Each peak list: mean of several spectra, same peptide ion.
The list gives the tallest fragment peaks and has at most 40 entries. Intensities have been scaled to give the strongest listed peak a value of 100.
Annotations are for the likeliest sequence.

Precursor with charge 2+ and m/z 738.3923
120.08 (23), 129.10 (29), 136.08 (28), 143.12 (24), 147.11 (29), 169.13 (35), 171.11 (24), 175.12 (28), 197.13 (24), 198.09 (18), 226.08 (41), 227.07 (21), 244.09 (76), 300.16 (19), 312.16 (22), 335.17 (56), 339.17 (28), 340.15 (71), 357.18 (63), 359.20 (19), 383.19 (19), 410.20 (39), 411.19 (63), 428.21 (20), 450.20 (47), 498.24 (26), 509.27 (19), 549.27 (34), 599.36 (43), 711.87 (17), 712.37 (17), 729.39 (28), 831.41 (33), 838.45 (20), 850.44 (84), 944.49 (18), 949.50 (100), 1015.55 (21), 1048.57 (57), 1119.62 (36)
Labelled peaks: y1 at 147.11, y3 at 335.17, y4 at 450.20, y5 at 549.27, y8 at 850.44, y9 at 949.50, y10 at 1048.57, b2 at 244.09, b3 at 357.18, b4 at 428.21, y1-H2O at 129.10, b2-H2O at 226.08, b2-NH3 at 227.07, b3-H2O at 339.17, b3-NH3 at 340.15, b4-H2O at 410.20, b4-NH3 at 411.19, b5-H2O at 509.27, parent-H2O²⁺ at 729.39, int(AV-CO) at 143.12, int(AV) at 171.11, int(DLA) at 300.16
Best hit: QDLAVVSTLVDGMK
Confidence in the match: 99%
Elemental formula: C63H110N16O22S

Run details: The material is from Escherichia coli. Acquired with HCD fragmentation.